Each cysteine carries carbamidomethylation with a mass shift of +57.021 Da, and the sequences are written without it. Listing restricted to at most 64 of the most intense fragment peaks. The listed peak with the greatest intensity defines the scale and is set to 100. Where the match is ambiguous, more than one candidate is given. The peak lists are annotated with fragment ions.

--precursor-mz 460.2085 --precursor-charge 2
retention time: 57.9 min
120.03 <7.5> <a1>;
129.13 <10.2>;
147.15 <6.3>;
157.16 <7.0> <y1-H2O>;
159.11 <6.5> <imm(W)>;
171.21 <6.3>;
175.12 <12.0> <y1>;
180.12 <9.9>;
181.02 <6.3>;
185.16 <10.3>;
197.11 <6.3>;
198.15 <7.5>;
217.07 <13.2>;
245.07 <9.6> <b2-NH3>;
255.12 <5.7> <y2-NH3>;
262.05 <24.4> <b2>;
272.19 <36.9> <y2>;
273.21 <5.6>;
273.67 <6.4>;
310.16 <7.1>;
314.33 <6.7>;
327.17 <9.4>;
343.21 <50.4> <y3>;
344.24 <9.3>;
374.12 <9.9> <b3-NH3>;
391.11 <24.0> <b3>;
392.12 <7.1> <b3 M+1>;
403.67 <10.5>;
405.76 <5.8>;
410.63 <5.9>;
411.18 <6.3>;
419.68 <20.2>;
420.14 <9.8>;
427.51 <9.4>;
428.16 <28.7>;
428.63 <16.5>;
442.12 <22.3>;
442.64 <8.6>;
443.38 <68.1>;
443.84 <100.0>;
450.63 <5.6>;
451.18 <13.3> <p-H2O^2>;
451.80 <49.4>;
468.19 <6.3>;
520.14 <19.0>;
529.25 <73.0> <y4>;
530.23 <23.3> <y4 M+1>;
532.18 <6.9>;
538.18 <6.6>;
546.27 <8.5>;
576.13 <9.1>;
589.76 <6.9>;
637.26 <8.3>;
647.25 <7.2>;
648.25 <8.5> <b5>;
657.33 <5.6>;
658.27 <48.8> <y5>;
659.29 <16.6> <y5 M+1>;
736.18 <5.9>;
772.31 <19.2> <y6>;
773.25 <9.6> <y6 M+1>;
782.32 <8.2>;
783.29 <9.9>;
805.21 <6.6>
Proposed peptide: M[Oxidation]NEWAPR, near certain, 99%
Mods: oxidation on M1 | Precursor error: +0.7 ppm | Bonds covered: 6 of 6 | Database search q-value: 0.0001 | Species: Mus musculus | Precursor neutral mass: 918.402 Da | Order not shown by the fragments: none

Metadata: The sample derives from Mus musculus. Enzymatic digestion was performed using trypsin. Acquisition: HCD on Orbitrap Fusion Lumos. Fragment m/z values are accurate only to about 0.5.